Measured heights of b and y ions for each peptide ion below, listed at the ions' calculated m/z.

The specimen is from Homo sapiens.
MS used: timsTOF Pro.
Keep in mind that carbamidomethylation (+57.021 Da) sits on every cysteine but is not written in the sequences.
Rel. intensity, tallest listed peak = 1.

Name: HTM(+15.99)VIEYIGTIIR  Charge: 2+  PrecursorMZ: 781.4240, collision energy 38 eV
239.114;0.637 = b2+
288.203;0.539 = y2+
386.149;0.725 = b3+
401.287;0.428 = y3+
485.218;0.989 = b4+
502.335;0.637 = y4+
559.356;0.791 = y5+
598.302;1.000 = b5+
672.440;0.527 = y6+
727.344;0.934 = b6+
835.504;0.428 = y7+
890.408;0.308 = b7+
964.546;0.264 = y8+
1003.492;0.297 = b8+
1060.513;0.428 = b9+
1077.630;0.637 = y9+
1161.561;0.253 = b10+
1176.699;0.472 = y10+
1274.645;0.242 = b11+
1323.734;0.121 = y11+

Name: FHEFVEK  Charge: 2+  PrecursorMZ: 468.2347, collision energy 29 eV
276.155;0.448 = y2+
285.135;0.392 = b2+
375.224;0.615 = y3+
414.177;1.000 = b3+
522.292;0.623 = y4+
561.246;0.329 = b4+
651.335;0.077 = y5+
660.314;0.308 = b5+
788.394;0.657 = y6+

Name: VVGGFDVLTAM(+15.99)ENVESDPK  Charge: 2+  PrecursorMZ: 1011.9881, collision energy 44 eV
244.166;0.748 = y2+
256.166;0.108 = b3+
359.193;0.198 = y3+
446.225;0.622 = y4+
460.255;0.252 = b5+
575.267;0.225 = y5+
575.282;0.450 = b6+
674.336;0.315 = y6+
674.351;0.901 = b7+
787.435;1.000 = b8+
788.378;0.243 = y7+
888.483;0.414 = b9+
917.421;0.423 = y8+
1064.456;0.532 = y9+
1106.555;0.306 = b11+
1135.494;0.216 = y10+
1236.541;0.243 = y11+
1349.625;0.243 = y12+
1349.641;0.333 = b13+
1563.721;0.198 = y14+

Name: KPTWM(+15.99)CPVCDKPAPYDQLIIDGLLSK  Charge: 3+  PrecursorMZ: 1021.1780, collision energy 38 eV
327.203;1.000 = b3+
513.282;0.973 = b4+
517.334;0.680 = y5+
632.361;0.720 = y6+
660.317;0.747 = b5+
710.315;0.707 = b11++
794.359;0.133 = b13++
981.931;0.880 = b16++
1023.532;0.360 = y18++
1099.672;0.467 = y10+
1419.622;0.387 = b11+

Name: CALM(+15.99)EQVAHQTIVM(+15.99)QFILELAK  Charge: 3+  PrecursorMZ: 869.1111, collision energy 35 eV
232.075;0.336 = b2+
331.234;0.531 = y3+
345.159;0.283 = b3+
460.277;0.416 = y4+
481.289;0.566 = y8++
492.194;1.000 = b4+
528.734;0.496 = b9++
573.361;0.761 = y5+
592.763;0.646 = b10++
604.341;0.398 = y10++
621.237;0.381 = b5+
643.287;0.496 = b11++
660.883;0.646 = y11++
686.445;0.363 = y6+
699.829;0.796 = b12++
711.407;0.699 = y12++
749.296;0.097 = b6+
749.363;0.779 = b13++
822.881;0.823 = b14++
833.513;0.416 = y7+
843.966;0.478 = y14++
848.364;0.195 = b7+
879.485;0.743 = y15++
886.910;0.487 = b15++
919.401;0.177 = b8+
960.444;0.788 = b16++
961.572;0.212 = y8+
993.048;0.469 = y17++
1016.986;0.575 = b17++
1056.460;0.372 = b9+
1057.569;0.628 = y18++
1073.528;0.460 = b18++
1108.607;0.336 = y9+
1131.087;0.602 = y19++
1187.629;0.805 = y20++
1194.592;0.487 = b20++
1207.676;0.089 = y10+
1223.148;0.743 = y21++
1398.650;0.203 = b12+

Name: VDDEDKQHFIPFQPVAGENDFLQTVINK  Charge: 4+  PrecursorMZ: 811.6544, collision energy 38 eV
261.156;0.271 = y2+
330.130;0.151 = b3+
351.711;0.283 = y6++
374.240;0.325 = y3+
408.253;0.398 = y7++
459.172;0.536 = b4+
473.308;0.380 = y4+
484.209;0.199 = b8++
557.744;0.331 = b9++
574.199;0.133 = b5+
574.356;1.000 = y5+
596.322;0.151 = y10++
614.286;0.398 = b10++
662.812;0.187 = b11++
702.294;0.307 = b6+
702.414;0.374 = y6+
736.346;0.211 = b12++
800.376;0.374 = b13++
815.499;0.361 = y7+
830.353;0.060 = b7+
898.436;0.289 = b15++
933.955;0.301 = b16++
960.497;0.729 = y17++
962.465;0.488 = b17++
962.567;0.247 = y8+
967.412;0.078 = b8+
1009.023;0.139 = y18++
1077.594;0.139 = y9+
1114.480;0.229 = b9+
1141.522;0.398 = b20++
1191.637;0.253 = y10+
1227.564;0.331 = b10+

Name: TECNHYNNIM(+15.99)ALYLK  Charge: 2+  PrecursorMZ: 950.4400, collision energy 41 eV
260.197;1.000 = y2+
391.128;0.386 = b3+
423.260;0.379 = y3+
505.171;0.326 = b4+
536.344;0.258 = y4+
607.381;0.583 = y5+
642.230;0.470 = b5+
754.417;0.174 = y6+
805.293;0.348 = b6+
867.501;0.212 = y7+
919.336;0.689 = b7+
981.544;0.265 = y8+
1095.587;0.417 = y9+
1146.463;0.386 = b9+
1258.650;0.280 = y10+
1293.499;0.280 = b10+
1364.536;0.083 = b11+
1395.709;0.220 = y11+
1477.620;0.174 = b12+

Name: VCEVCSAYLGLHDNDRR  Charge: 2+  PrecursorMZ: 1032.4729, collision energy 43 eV
331.220;0.731 = y2+
446.247;0.694 = y3+
560.290;1.000 = y4+
675.317;0.093 = y5+
806.317;0.111 = b7+
982.481;0.231 = y8+
1095.565;0.639 = y9+

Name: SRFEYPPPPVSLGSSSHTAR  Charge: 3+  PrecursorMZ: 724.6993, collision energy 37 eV
286.151;0.318 = y5++
329.667;0.142 = y6++
342.161;0.118 = b5++
347.204;0.147 = y3+
373.183;0.237 = y7++
390.687;0.457 = b6++
401.694;0.462 = y8++
439.214;0.260 = b7++
458.236;0.263 = y9++
484.263;0.156 = y4+
487.740;0.451 = b8++
501.752;0.156 = y10++
520.251;0.353 = b4+
536.267;0.127 = b9++
571.295;0.107 = y5+
585.801;0.069 = b10++
599.812;0.199 = y12++
629.317;0.147 = b11++
648.339;0.332 = y13++
658.327;0.199 = y6+
683.315;1.000 = b5+
696.865;0.260 = y14++
714.370;0.171 = b13++
745.359;0.107 = y7+
745.392;0.136 = y15++
780.367;0.211 = b6+
801.402;0.188 = b15++
802.380;0.714 = y8+
826.923;0.185 = y16++
877.420;0.165 = b7+
915.464;0.136 = y9+
974.473;0.185 = b8+
1002.496;0.194 = y10+
1101.565;0.168 = y11+
1198.617;0.130 = y12+
1295.670;0.147 = y13+
1370.710;0.029 = b12+

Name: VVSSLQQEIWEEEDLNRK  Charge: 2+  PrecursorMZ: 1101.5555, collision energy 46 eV
303.214;0.182 = y2+
417.257;0.365 = y3+
486.292;0.405 = b5+
530.341;1.000 = y4+
614.351;0.373 = b6+
645.368;0.468 = y5+
742.409;0.349 = b7+
774.410;0.262 = y6+
871.452;0.182 = b8+
903.453;0.524 = y7+
984.536;0.476 = b9+
1032.496;0.476 = y8+
1218.575;0.381 = y9+
1428.701;0.421 = b12+
1460.702;0.175 = y11+
1588.760;0.389 = y12+

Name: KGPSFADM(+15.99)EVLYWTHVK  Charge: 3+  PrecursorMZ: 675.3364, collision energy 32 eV
352.174;0.528 = b7++
383.240;0.691 = y3+
417.219;0.618 = y6++
425.692;1.000 = b8++
484.288;0.089 = y4+
490.213;0.471 = b9++
517.277;0.618 = b5+
523.295;0.081 = y8++
539.747;0.748 = b10++
588.314;0.512 = b6+
670.367;0.772 = y5+
703.341;0.642 = b7+
718.848;0.813 = y11++
833.430;0.528 = y6+
850.376;0.252 = b8+
946.515;0.911 = y7+
948.453;0.504 = y16++
979.419;0.342 = b9+
1045.583;0.187 = y8+
1078.487;0.512 = b10+
1191.571;0.089 = b11+
1354.635;0.098 = b12+

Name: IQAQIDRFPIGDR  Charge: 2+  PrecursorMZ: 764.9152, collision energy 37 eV
242.150;0.634 = b2+
313.187;0.915 = b3+
441.246;0.695 = b4+
460.251;0.256 = y4+
554.330;1.000 = b5+
557.304;0.646 = y5+
669.357;0.683 = b6+
704.373;0.476 = y6+
825.458;0.561 = b7+
860.474;0.463 = y7+
972.526;0.500 = b8+
1287.680;0.305 = y11+
1354.711;0.598 = b12+

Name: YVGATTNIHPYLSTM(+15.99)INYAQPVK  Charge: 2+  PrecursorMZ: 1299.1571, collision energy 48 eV
391.198;0.461 = b4+
471.293;0.422 = y4+
705.393;0.500 = y6+
820.420;0.549 = b8+
1079.555;0.216 = y9+
1217.595;0.657 = b11+
1267.635;1.000 = y11+
1640.835;0.431 = y14+